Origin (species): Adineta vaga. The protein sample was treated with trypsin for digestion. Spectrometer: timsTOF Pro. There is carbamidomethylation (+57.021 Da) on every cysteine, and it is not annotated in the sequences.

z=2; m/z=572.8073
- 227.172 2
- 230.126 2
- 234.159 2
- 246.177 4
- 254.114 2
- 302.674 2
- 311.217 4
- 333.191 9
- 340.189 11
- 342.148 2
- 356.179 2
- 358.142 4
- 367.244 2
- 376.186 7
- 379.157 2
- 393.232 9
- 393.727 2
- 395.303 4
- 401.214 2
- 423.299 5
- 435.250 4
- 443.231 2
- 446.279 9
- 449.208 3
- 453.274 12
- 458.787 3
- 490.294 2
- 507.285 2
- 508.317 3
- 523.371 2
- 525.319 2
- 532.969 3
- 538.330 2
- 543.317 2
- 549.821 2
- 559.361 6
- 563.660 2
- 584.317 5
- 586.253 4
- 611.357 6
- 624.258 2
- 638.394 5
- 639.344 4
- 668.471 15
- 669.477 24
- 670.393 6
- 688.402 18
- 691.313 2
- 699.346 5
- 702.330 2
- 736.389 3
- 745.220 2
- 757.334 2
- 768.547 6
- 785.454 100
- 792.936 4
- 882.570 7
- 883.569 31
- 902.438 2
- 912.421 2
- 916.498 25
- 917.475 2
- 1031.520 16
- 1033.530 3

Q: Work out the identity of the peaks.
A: y2 (333.19), y3 (446.28), y4 (559.36), y5 (688.40), y6 (785.45), y6^2 (393.23), y7 (916.50), y8 (1031.52), b5 (586.25), b6 (699.35), y5-H2O (670.39), b3-H2O (342.15), internal-PEL (340.19), internal-MPE (358.14), internal-PELL (453.27)

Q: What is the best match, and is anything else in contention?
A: LDMPELLWK
Reliability: secure